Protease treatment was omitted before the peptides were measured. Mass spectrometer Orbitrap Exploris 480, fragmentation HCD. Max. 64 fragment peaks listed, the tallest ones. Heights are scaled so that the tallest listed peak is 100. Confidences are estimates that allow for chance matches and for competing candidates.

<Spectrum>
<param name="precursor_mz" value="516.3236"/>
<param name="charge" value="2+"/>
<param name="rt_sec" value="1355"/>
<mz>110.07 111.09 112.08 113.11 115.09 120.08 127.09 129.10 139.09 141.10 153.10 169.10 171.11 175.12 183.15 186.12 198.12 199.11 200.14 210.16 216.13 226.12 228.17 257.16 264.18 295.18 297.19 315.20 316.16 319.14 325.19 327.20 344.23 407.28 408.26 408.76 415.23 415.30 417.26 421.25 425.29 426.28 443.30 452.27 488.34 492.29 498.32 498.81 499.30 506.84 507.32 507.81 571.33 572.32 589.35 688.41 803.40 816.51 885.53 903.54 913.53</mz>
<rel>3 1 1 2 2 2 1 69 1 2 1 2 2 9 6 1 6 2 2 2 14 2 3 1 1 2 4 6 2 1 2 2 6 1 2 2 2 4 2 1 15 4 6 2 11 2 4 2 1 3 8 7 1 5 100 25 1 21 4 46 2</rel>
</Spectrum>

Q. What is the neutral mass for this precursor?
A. 1030.633 Da, which is the difference m/z − 1.00728 multiplied by 2.

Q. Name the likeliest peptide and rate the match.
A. KSKVPAFVR [secure, 99%]

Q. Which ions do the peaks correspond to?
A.
* 120.08 = immonium F
* 141.10 = internal PA-CO
* 169.10 = internal PA
* 175.12 = y1
* 198.12 = b2-H2O
* 199.11 = b2-NH3
* 216.13 = b2
* 228.17 = internal KV
* 257.16 = y2-NH3
* 295.18 = y5²⁺
* 297.19 = b6-H2O²⁺
* 315.20 = internal SKV
* 316.16 = internal PAF
* 327.20 = b3-NH3
* 344.23 = b3
* 408.76 = y7²⁺
* 415.23 = internal VPAF
* 415.30 = a4
* 425.29 = b4-H2O
* 443.30 = b4
* 452.27 = y8²⁺
* 492.29 = y4
* 507.32 = p-H2O²⁺
* 507.81 = p-NH3²⁺
* 572.32 = y5-NH3
* 589.35 = y5
* 688.41 = y6
* 816.51 = y7
* 885.53 = y8-H2O
* 903.54 = y8

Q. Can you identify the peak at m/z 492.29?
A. The peak at m/z 492.29 is the ion y4, which here means the last 4 residues (AFVR), charge 1+.